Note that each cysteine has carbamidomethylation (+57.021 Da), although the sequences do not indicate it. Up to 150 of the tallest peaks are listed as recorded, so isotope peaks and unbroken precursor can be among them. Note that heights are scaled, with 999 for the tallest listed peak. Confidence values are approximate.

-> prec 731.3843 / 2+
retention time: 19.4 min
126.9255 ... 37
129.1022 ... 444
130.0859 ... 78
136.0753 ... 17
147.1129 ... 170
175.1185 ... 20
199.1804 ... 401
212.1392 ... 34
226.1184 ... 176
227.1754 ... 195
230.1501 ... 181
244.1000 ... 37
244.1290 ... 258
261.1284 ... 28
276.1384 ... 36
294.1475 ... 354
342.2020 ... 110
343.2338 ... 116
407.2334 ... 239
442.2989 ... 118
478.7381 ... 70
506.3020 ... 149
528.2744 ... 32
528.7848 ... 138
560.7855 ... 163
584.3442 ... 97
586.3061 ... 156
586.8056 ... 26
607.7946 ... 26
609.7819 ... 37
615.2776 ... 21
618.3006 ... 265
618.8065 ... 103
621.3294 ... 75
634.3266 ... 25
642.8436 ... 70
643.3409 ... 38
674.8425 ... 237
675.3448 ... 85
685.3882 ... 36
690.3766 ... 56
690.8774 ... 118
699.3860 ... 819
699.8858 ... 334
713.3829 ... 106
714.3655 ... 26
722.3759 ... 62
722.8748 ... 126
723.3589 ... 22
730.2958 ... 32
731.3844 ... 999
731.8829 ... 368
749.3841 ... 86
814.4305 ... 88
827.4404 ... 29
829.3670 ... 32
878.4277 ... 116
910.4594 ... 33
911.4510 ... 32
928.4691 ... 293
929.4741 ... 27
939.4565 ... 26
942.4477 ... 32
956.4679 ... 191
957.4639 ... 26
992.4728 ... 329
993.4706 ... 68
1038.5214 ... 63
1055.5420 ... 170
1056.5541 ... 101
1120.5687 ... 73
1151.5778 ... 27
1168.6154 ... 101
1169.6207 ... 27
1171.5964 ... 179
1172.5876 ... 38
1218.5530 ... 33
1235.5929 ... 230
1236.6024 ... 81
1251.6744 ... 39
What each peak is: 147.1129 is y1 +K; 294.1475 is y2 +M(ox); 407.2334 is y3 +L; 506.3020 is y4 +V; 621.3294 is y5 +D; 749.3841 is y6 +Q; 878.4277 is y7 +E; 992.4728 is y8 +N; 1120.5687 is y9 +K; 560.7855 is y9^2; 1235.5929 is y10 +D; 618.3006 is y10^2; 674.8425 is y11^2 +L; 227.1754 is b2 +IL; 342.2020 is b3 +D; 584.3442 is b5 +KN; 713.3829 is b6 +E; 956.4679 is b8 +QD; 478.7381 is b8^2; 1055.5420 is b9 +V; 528.2744 is b9^2; 1168.6154 is b10 +L; 129.1022 is y1-18; 130.0859 is y1-17; 230.1501 is y2-64; 276.1384 is y2-18; 343.2338 is y3-64; 442.2989 is y4-64; 814.4305 is y7-64; 528.7848 is y9-64^2; 1171.5964 is y10-64; 609.7819 is y10-17^2; 642.8436 is y11-64^2; 1038.5214 is b9-17; 199.1804 is a2; 685.3882 is a6; 928.4691 is a8; 699.3860 is precursor-64^2; 722.3759 is precursor-18^2; 722.8748 is precursor-17^2; 731.3844 is precursor^2; 244.1290 is int(DK); 261.1284 is int(LM(ox)); 618.8065 is y10^2 13C; 643.3409 is y11-64^2 13C; 675.3448 is y11^2 13C; 699.8858 is precursor-64^2 13C; 731.8829 is precursor^2 13C; 929.4741 is a8 13C; 957.4639 is b8 13C; 993.4706 is y8 13C; 1056.5541 is b9 13C; 1169.6207 is b10 13C; 1236.6024 is y10 13C
Best candidate: ILDKNEQDVLM(ox)K
Confidence: 0.99
Other possibilities: n/a
PTMs: oxidation on M11
Formula: C62H108N16O22S
Precursor mass error: -0.3 ppm
Bonds covered: 11 of 11
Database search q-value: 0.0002
Protein match: Actin-related protein 2/3 complex subunit 5 (Arpc5, A0A2B4SE21)
Species: Stylophora pistillata

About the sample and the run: The sample material stems from Stylophora pistillata. Tissue lysed in 5% SDS buffer with grinding and sonication, reduced (DTT), alkylated (IAA), ethanol-precipitated, digested with trypsin, C18 SPE desalted; label-free LC-MS/MS on Q Exactive HF (P. damicornis) and Orbitrap Fusion Lumos. For digestion, trypsin was used. Note that fragmentation was by HCD.